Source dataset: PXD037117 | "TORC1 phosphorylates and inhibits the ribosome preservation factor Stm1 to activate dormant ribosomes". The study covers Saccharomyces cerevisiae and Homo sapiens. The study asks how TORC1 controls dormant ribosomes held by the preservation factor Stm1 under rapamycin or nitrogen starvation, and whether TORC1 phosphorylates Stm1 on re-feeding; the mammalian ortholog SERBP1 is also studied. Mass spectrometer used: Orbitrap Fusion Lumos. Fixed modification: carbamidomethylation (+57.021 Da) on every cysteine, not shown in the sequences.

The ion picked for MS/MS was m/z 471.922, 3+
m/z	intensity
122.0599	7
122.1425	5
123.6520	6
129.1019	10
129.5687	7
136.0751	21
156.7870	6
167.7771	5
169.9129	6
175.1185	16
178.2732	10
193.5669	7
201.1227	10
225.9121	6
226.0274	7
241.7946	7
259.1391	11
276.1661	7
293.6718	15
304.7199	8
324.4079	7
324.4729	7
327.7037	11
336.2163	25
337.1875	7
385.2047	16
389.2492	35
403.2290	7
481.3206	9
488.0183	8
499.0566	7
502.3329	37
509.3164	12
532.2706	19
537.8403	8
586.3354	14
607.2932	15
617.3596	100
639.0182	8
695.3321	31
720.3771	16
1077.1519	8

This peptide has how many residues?
11 residues in total.

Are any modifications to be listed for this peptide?
Yes - oxidation on M3 and phosphorylation on S4.

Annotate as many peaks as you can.
y1 +R at 175.1185 | y2 +T at 276.1661 | y3 +L at 389.2492 | y4 +L at 502.3329 | y5 +D at 617.3596 | b2^2+ +KK at 129.1019 | y2-17 at 259.1391 | b5-98 at 586.3354 | b5-98^2+ at 293.6718

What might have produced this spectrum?
KKM[+15.9949]S[+79.9663]LIDLLTR (confidence 99%)

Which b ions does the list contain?
b2.

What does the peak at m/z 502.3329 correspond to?
The identity of the m/z 502.3329 peak is y4: the last 4 residues (LLTR), charge 1+.

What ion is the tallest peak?
m/z 617.3596, ion y5, the last 5 residues (DLLTR), charge 1+.

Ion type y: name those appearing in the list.
y1, y2, y3, y4 and y5.